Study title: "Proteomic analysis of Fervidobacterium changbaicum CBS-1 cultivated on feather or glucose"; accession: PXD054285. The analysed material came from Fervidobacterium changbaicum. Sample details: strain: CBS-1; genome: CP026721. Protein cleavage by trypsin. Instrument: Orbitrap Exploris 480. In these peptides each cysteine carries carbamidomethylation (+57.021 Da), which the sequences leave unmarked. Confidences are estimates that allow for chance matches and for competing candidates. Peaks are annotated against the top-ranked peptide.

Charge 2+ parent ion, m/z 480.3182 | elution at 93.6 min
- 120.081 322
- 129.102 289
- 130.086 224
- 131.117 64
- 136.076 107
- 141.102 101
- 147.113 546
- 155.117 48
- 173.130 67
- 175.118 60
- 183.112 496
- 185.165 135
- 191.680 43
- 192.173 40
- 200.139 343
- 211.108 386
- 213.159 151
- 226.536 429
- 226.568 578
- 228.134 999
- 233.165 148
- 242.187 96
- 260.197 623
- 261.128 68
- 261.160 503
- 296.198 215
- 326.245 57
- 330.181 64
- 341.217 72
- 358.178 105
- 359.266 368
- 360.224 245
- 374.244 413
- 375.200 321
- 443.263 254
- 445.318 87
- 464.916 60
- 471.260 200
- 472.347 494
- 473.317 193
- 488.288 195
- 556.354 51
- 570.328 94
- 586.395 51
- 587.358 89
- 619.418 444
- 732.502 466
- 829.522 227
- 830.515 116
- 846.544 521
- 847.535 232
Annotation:
| m/z | ion |
|---|---|
| 228.134 | b2 |
| 260.197 | y2 |
| 147.113 | y1 |
| 846.544 | y7 |
| 261.160 | LF internal |
| 472.347 | y4 |
| 732.502 | y6 |
| 619.418 | y5 |
| 374.244 | LFL internal |
| 211.108 | b2-17 |
| 359.266 | y3 |
| 200.139 | a2 |
| 120.081 | imm(F) |
| 375.200 | NLF internal |
| 129.102 | y1-18 |
| 829.522 | y7-17 |
| 130.086 | y1-17 |
| 471.260 | b4-17 |
| 488.288 | b4 |
| 213.159 | LV internal |
| 233.165 | LF-28 internal |
| 185.165 | LV-28 internal |
| 242.187 | y2-18 |
| 341.217 | b3 |
| 326.245 | LVL internal |
Leading candidate: LNLFLVLK, very strong
Precursor mass error: +0.3 ppm; Explained intensity: 68%; Bond coverage: 7 of 7; Order taken from the database: none